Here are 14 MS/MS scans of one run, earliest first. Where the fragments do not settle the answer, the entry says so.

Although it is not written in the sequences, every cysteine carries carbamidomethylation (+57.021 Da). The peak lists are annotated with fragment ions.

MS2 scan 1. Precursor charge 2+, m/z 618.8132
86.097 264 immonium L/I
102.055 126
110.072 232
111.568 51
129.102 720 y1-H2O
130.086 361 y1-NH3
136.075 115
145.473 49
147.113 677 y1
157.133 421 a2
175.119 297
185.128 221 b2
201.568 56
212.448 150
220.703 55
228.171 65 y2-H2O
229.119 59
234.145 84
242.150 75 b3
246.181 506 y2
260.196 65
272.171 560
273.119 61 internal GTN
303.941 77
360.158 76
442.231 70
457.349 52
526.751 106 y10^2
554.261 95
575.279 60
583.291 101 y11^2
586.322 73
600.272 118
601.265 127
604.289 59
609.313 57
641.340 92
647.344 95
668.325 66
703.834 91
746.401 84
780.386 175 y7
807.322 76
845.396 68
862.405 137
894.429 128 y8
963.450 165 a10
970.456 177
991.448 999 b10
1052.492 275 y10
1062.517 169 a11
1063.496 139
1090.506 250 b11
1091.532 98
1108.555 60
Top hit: ALGTNPTNAEVK + a sodium ion in place of a proton (+21.982 Da) (site open) [good]

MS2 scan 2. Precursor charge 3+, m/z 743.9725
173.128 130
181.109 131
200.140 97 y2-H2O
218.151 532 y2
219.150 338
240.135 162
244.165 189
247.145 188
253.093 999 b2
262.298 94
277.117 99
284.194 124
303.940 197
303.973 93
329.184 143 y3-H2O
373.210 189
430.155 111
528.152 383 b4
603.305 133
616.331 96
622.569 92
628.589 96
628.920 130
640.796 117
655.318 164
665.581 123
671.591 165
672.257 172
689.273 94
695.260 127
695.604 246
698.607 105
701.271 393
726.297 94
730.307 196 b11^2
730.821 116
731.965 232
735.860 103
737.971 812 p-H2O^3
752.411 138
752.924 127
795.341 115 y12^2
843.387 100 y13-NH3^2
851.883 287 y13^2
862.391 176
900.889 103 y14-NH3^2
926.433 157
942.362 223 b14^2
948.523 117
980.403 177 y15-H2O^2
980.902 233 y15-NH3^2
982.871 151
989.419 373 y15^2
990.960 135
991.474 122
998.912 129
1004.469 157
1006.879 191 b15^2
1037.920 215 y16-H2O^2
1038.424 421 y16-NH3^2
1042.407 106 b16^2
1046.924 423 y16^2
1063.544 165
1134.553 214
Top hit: HDCDLLREQYEEEQEAK with a calcium ion in place of two protons (+37.947 Da); the site is not settled [good]

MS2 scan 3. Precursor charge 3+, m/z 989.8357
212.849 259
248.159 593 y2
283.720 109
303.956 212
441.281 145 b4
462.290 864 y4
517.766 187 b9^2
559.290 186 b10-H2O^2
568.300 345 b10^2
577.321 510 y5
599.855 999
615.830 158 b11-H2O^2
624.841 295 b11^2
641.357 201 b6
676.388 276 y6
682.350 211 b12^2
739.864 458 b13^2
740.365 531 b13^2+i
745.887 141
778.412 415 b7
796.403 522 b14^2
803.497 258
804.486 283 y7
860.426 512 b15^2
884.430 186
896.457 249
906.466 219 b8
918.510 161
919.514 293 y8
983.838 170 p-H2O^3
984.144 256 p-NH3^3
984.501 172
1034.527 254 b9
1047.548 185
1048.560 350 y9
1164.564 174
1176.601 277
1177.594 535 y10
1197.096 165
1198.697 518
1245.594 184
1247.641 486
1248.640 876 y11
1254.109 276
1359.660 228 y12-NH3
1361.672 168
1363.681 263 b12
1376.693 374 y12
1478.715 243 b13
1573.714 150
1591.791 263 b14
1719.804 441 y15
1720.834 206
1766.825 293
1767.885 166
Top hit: KALQEAHQQTLDDLQAEEDKVN(deam)TLTK [firm]

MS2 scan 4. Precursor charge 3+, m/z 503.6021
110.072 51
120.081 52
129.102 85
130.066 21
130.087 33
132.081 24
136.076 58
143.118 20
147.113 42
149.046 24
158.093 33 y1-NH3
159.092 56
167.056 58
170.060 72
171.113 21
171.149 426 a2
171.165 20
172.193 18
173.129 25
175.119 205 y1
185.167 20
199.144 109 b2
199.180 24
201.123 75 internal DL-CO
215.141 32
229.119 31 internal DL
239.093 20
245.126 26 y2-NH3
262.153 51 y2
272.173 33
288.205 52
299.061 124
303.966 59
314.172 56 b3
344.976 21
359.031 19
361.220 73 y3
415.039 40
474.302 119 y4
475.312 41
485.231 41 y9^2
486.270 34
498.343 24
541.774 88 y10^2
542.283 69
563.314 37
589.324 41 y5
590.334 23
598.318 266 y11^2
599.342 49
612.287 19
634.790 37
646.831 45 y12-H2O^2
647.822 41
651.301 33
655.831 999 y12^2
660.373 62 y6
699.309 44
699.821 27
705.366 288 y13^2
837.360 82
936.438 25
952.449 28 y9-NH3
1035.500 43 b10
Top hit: VVDLLATDADIVSR plus a sodium ion in place of a proton (+21.982 Da), site not determined [good]

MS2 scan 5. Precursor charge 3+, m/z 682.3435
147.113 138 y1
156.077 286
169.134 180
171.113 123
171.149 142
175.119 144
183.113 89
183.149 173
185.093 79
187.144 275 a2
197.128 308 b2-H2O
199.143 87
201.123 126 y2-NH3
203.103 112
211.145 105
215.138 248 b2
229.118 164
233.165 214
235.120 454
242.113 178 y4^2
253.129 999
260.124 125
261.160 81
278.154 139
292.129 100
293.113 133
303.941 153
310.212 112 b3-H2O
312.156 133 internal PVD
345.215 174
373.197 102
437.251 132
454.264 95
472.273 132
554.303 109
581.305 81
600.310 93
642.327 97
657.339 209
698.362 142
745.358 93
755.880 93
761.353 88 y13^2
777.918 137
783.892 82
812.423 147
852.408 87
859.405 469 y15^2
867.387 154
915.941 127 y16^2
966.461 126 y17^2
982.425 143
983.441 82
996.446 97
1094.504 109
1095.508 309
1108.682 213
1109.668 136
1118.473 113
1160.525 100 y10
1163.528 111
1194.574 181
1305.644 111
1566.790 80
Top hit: ITLPVDFVTADKFDENAK and a sodium ion in place of a proton (+21.982 Da), position not fixed by the fragments [tentative]

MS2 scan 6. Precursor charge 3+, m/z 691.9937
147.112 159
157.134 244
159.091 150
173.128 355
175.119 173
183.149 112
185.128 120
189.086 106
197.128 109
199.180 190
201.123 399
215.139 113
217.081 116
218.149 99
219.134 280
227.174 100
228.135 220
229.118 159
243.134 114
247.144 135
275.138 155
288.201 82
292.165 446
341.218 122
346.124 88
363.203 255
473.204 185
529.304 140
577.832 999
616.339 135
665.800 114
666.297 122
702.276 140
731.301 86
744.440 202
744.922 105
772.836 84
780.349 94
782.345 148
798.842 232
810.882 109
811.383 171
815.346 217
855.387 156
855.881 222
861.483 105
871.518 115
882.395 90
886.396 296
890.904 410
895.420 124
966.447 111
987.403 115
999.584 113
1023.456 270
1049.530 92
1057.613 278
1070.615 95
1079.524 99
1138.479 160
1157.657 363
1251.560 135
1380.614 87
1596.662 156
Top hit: no reliable match

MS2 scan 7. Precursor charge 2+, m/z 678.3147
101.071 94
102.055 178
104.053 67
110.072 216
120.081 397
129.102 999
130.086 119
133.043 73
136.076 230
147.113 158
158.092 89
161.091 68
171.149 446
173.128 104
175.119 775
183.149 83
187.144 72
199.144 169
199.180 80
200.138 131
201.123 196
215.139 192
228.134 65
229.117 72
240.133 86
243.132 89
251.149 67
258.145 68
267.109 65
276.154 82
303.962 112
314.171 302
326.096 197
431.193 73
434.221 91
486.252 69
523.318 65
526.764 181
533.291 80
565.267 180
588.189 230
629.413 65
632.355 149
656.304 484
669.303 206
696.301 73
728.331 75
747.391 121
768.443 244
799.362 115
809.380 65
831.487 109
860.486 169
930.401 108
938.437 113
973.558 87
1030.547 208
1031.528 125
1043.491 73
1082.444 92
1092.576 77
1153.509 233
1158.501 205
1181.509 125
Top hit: unidentified

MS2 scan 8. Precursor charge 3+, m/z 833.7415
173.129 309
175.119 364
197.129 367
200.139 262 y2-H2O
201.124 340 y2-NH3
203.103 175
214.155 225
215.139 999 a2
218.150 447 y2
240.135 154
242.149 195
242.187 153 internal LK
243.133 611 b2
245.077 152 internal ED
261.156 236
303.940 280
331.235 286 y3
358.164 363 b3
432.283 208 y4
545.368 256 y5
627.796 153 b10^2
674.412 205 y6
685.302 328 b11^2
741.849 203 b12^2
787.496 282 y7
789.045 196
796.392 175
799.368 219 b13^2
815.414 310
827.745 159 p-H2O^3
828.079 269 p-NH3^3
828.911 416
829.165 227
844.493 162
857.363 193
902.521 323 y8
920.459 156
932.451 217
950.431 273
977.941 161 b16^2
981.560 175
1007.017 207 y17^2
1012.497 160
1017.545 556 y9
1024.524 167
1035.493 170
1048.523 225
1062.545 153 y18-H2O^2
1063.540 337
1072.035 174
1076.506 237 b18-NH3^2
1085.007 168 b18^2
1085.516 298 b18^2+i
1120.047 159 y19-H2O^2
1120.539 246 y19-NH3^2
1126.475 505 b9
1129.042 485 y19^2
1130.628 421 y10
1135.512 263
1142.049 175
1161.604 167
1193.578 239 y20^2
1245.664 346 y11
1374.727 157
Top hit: LEDECSELKKDIDDLELTLAK + a sodium ion in place of a proton (+21.982 Da) (site open) [good]

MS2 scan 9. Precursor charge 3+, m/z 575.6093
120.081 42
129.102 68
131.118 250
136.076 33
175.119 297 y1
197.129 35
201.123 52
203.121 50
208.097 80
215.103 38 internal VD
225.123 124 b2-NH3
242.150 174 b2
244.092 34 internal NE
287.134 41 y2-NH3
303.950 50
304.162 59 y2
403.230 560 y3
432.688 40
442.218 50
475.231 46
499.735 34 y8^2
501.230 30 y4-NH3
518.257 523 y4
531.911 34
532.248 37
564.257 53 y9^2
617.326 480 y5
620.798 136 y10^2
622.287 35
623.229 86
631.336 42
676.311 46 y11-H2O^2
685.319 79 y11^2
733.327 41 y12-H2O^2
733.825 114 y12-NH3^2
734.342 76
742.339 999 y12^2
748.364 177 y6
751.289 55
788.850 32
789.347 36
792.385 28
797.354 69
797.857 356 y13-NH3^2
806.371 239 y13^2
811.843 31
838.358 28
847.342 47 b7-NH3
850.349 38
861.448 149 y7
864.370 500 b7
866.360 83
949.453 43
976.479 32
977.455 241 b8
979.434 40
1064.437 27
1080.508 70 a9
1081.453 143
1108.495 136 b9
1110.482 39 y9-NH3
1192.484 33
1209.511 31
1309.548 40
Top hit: LQNEIEDLMVDVER with a sodium ion in place of a proton (+21.982 Da) (unlocalised) [good]

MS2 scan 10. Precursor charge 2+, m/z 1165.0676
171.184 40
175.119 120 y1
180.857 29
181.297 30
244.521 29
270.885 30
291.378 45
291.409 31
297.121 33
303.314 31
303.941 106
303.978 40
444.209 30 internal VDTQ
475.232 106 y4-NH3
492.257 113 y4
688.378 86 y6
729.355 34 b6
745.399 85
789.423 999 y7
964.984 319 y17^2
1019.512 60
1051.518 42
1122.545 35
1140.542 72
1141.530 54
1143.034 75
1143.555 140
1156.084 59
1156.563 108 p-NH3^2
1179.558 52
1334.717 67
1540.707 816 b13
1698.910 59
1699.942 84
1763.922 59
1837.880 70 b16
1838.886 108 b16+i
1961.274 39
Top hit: WVDTQVVLAMPYDTPVPGYR + a sodium ion in place of a proton (+21.982 Da) (site open) [tentative]

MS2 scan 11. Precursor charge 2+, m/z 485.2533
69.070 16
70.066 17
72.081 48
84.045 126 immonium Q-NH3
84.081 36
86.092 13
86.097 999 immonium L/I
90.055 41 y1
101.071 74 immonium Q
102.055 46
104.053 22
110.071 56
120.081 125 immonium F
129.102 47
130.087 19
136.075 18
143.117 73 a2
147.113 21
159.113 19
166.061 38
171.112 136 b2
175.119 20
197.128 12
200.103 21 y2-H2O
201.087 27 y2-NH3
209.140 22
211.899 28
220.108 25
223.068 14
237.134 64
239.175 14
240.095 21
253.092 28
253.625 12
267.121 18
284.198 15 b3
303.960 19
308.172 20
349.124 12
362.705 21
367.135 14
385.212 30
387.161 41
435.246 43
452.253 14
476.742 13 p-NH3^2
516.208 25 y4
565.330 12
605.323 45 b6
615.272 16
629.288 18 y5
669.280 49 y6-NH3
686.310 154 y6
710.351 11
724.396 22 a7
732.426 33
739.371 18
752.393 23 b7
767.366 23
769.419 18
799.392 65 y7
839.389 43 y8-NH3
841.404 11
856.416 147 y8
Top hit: LGLGLEFQA with a sodium ion in place of a proton (+21.982 Da); the site is not settled [good]

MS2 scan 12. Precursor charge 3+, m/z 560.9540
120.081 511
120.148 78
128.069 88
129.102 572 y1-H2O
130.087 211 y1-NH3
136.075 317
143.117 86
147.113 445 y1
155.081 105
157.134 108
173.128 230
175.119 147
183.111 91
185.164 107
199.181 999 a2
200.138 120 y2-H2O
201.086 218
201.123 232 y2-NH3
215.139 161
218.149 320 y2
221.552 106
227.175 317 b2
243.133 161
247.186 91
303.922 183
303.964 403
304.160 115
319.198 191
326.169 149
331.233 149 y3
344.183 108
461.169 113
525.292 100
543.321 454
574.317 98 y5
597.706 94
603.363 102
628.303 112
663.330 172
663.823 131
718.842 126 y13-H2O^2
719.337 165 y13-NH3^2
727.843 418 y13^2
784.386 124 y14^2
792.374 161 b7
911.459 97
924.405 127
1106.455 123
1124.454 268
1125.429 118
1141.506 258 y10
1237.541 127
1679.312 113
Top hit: LLEALDDMLAQDIAK with a sodium ion in place of a proton (+21.982 Da); the site is not settled [good]

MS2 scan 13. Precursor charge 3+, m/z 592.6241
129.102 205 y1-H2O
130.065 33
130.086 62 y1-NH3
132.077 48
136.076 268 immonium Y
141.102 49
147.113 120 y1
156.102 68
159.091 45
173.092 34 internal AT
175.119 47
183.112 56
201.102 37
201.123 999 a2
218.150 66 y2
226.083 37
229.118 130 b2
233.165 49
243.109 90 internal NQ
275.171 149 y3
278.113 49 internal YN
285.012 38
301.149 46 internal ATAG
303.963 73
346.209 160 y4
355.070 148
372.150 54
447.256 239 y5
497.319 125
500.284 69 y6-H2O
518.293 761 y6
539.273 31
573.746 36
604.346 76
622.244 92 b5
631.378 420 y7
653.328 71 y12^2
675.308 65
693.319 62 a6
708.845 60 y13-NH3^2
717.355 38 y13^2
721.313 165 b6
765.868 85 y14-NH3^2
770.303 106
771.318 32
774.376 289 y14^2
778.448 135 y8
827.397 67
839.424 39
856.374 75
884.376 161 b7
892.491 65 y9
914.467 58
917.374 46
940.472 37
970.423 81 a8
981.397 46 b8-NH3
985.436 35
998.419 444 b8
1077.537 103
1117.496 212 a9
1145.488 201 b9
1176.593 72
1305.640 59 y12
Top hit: DINQEVYNFLATAGAK + a sodium ion in place of a proton (+21.982 Da) (site open) [good]

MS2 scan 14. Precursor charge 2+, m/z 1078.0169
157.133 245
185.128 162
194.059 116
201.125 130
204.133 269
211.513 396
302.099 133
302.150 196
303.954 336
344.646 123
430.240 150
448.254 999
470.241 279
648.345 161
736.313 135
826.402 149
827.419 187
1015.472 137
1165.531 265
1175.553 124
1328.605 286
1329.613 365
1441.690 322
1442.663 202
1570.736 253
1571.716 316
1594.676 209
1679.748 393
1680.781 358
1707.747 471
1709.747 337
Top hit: no confident match

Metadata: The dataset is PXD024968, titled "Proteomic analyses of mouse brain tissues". The sample material stems from Mus musculus. enzyme=trypsin. Instrument: Q Exactive HF (fragmentation by HCD).